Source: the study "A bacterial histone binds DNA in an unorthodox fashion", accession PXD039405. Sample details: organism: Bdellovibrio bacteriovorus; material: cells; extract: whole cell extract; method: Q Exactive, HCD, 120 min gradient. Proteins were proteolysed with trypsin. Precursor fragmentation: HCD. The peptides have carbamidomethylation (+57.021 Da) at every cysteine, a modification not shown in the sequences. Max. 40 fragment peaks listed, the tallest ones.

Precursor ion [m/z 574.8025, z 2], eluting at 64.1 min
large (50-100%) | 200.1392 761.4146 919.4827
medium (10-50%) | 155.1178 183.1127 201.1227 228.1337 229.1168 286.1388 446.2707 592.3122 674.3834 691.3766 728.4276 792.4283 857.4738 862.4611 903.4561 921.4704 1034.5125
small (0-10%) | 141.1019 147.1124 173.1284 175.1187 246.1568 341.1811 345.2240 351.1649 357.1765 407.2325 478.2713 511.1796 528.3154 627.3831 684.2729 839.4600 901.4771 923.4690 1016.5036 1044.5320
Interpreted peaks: 147.11 is y(1), 200.14 is a(2), 228.13 is b(2), 357.18 is b(3), 407.23 is y(3), 478.27 is y(4), 528.32 is y(5)-CH4SO, 592.31 is y(5), 627.38 is y(6)-CH4SO, 691.38 is y(6), 728.43 is y(7)-CH4SO, 792.43 is y(7), 857.47 is y(8)-CH4SO, 903.46 is y(8)-H2O, 921.47 is y(8)
First choice: NIETVNAM(ox)LK, near certain
PTMs: oxidation on M8; Molecular formula: C48H85N13O17S; Precursor mass error: -0.2 ppm
Another precursor seems to contribute: LDGTSVETVAR, 2+, precursor 574.30. Ions: 175.12 is y(1), 229.12 is b(2), 246.16 is y(2), 286.14 is b(3), 345.22 is y(3), 446.27 is y(4), 674.38 is y(6), 761.41 is y(7), 862.46 is y(8), 919.48 is y(9), 1034.51 is y(10)